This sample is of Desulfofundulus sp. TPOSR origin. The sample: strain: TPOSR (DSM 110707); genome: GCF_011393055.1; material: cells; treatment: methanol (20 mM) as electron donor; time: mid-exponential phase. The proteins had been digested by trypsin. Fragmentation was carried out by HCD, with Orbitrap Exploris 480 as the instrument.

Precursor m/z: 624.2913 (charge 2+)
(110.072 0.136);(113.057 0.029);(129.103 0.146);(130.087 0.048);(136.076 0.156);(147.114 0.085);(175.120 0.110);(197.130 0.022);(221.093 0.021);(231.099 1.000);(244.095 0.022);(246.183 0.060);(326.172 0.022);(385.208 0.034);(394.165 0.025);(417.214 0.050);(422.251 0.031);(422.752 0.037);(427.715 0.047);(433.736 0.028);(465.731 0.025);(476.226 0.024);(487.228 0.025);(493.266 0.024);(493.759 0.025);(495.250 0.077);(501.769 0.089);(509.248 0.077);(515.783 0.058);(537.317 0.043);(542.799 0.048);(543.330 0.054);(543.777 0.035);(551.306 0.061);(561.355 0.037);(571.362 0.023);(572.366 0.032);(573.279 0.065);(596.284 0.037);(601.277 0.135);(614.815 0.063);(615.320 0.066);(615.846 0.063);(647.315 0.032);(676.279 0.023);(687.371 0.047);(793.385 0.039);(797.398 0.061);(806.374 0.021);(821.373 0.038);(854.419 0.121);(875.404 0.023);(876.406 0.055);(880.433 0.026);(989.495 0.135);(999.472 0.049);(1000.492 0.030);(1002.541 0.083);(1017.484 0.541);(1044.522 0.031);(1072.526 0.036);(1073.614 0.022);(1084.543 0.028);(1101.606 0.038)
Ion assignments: immonium H at 110.072, immonium Y at 136.076, PV internal at 197.130, b2 at 221.093, y2 at 231.099, y3 at 394.165, PVGY internal at 417.214, b8²⁺ at 427.715, b9²⁺ at 509.248, a5 at 573.279, b5 at 601.277, y6 at 647.315, b7 at 797.398, b8 at 854.419, a9 at 989.495, b9-H2O at 999.472, b9 at 1017.484
Peptide matches:
#1 YGKDHPVGYPD, probability 0.98
Chemical formula: C57H78N14O18
Monoisotopic mass: 1246.5619 Da
Cleavages seen: 5 of 10
From protein: CO-methylating acetyl-CoA synthase (SAMN02745219_00980, A0A1M6DN89)
Cleavage: one end was not made by the enzyme
Residues the ladder does not order: Y1-G2, K3-H5, P6-V7, P10-D11